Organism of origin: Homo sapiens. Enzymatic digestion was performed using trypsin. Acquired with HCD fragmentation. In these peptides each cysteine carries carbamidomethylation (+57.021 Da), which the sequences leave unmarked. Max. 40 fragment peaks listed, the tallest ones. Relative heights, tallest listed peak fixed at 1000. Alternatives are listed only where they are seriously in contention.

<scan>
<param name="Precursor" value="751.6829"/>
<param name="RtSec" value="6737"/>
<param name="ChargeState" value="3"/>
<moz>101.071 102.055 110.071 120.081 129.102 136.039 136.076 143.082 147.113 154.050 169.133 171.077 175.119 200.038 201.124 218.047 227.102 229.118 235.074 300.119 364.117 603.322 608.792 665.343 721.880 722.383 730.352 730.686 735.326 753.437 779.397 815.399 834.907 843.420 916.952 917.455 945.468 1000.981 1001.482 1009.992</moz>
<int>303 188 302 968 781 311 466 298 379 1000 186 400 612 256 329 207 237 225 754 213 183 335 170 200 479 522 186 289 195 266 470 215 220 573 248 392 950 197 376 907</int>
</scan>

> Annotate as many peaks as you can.
m/z 120.081: immonium F
m/z 945.468: y(16)++
m/z 1009.992: y(17)++
m/z 235.074: b(2)
m/z 175.119: y(1)
m/z 843.420: y(14)++
m/z 722.383: y(12)++ iso1
m/z 721.880: y(12)++
m/z 779.397: y(13)++
m/z 171.077: b(2)-CH4SO
m/z 917.455: y(15)++ iso1
m/z 1001.482: y(17)-NH3++
m/z 603.322: y(5)
m/z 201.124: DL-CO internal
m/z 101.071: immonium Q
m/z 730.686: prec-CH4SO+++ iso1
m/z 916.952: y(15)++
m/z 229.118: DL internal
m/z 834.907: y(14)-NH3++
m/z 815.399: y(7)
m/z 300.119: b(3)-CH4SO
m/z 665.343: y(11)++
m/z 1000.981: y(17)-H2O++
m/z 102.055: immonium E
m/z 730.352: prec-CH4SO+++
m/z 364.117: b(3)
m/z 608.792: y(10)++

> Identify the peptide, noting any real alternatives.
SM(ox)EGFQDLLNMRPDQSNVR
Match confidence: 0.99

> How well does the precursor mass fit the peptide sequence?
The calculated value is m/z 751.6844, and the resulting error is -2.0 ppm.

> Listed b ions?
b2 and b3.

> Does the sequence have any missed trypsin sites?
No missed sites.

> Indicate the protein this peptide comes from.
Solute carrier family 12 member 6 (SLC12A6, Q9UHW9), residues 1064 to 1082.